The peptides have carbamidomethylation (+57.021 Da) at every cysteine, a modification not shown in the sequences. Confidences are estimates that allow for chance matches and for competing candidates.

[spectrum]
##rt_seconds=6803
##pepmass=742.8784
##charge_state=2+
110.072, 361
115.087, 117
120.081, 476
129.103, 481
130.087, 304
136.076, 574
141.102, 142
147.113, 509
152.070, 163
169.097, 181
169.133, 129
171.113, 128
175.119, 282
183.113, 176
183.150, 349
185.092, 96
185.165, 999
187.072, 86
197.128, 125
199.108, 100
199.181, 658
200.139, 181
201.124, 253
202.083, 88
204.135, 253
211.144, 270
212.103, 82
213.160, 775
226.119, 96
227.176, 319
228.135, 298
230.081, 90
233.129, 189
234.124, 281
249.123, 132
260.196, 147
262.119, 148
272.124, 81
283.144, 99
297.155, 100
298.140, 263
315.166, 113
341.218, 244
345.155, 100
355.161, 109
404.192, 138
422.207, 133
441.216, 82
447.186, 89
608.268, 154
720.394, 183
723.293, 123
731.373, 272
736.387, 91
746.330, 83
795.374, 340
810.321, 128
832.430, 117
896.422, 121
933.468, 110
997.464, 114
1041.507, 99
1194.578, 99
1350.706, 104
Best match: LINFTTPQEM[Oxidation]FK - high
Modifications: oxidation on M10 | Cleavages seen: 7 of 11 | Organism: Caenorhabditis elegans | Precursor neutral mass: 1483.742 Da | Residues the ladder does not order: P7-E9, M10-F11
Peak assignments: y1 at 147.113, y3 at 441.216, y6 at 795.374, y7 at 896.422, y8 at 997.464, b2 at 227.176, b3 at 341.218, y1-H2O at 129.103, y1-NH3 at 130.087, y6-CH4SO at 731.373, y8-CH4SO at 933.468, y10-CH4SO at 1194.578, a2 at 199.181, internal-PQE at 355.161, imm(F) at 120.081

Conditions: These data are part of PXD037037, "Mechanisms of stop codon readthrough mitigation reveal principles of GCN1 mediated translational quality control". Species listed for the study: Caenorhabditis elegans and Homo sapiens. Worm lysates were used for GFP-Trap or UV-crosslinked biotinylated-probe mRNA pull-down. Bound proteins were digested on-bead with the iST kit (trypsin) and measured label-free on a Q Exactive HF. Enzyme: trypsin. Tandem mass spectra were obtained on Q Exactive HF by means of HCD fragmentation.